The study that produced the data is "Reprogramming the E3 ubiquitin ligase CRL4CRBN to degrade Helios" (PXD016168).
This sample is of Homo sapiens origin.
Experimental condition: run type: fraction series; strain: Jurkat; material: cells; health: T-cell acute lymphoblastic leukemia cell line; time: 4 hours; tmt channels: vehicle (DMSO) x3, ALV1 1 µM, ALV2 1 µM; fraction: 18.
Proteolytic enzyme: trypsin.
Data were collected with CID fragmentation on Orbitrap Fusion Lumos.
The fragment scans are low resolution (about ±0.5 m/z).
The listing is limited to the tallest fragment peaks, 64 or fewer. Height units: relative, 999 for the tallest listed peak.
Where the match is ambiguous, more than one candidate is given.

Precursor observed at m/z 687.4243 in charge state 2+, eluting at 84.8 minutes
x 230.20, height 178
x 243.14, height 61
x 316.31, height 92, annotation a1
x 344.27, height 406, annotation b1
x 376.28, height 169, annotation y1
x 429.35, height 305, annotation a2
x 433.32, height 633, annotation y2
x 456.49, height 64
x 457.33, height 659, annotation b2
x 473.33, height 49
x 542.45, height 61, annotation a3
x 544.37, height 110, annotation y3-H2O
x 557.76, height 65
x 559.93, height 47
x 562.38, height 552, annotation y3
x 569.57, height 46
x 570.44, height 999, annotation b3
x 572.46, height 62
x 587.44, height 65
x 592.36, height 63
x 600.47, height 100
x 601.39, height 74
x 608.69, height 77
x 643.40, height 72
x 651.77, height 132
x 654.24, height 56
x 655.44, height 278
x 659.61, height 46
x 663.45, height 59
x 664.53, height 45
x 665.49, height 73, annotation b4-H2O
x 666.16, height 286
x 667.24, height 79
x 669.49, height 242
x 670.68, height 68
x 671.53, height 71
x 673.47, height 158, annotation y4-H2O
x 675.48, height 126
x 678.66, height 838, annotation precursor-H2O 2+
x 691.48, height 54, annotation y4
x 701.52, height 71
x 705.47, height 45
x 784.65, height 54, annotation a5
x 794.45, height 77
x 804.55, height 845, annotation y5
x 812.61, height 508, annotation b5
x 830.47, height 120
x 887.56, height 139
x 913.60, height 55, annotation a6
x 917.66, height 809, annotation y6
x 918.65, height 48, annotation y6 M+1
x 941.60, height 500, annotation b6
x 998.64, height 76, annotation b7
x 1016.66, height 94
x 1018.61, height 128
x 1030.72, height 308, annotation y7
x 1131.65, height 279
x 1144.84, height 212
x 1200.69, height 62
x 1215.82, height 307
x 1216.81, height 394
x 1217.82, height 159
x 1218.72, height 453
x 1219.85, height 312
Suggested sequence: (+229.16)-NIILEEGK(+229.16) [90%]
Mods: a TMT 6/10/11-plex tag on the N-terminus and a TMT 6/10/11-plex tag on K8 | Calculated mass: 1372.8332 Da | Precursor error: +0.6 ppm | Intensity explained: 61% | Neutral mass: 1372.834 Da